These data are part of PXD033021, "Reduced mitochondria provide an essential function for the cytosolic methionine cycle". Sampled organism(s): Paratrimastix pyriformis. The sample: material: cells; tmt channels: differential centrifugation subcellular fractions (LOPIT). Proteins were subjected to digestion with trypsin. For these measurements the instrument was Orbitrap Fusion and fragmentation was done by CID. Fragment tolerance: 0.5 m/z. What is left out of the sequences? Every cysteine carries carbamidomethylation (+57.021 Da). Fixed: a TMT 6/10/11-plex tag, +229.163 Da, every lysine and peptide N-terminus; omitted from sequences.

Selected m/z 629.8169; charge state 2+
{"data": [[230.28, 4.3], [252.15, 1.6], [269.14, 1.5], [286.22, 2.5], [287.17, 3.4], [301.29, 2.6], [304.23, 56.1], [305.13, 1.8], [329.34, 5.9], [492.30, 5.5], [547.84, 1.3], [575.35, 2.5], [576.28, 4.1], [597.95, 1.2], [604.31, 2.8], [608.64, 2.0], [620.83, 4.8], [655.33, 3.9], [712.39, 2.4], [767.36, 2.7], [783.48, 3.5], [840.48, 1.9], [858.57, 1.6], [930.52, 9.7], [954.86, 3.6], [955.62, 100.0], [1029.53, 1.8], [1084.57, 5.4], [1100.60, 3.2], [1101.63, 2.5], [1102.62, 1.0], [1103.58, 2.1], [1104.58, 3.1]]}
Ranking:
#1 VYYGAGDER (prob. 99%)
Modified residues: only the fixed ones
Molecular formula: C53[13C]4H84N13[15N]O18
Calculated mass: 1257.6193 Da
Share of listed intensity explained: 84%
Bond coverage: 8 of 8
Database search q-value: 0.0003
Protein's organism: Paratrimastix pyriformis
Observed mass: 1257.619 Da
Fragment ions: 286.22 y(2)-H2O; 287.17 y(2)-NH3; 301.29 a(1); 304.23 y(2); 329.34 b(1); 492.30 b(2); 604.31 y(6); 620.83 precursor-H2O++; 655.33 b(3); 712.39 b(4); 767.36 y(7); 783.48 b(5); 840.48 b(6); 930.52 y(8); 955.62 b(7); 1084.57 b(8)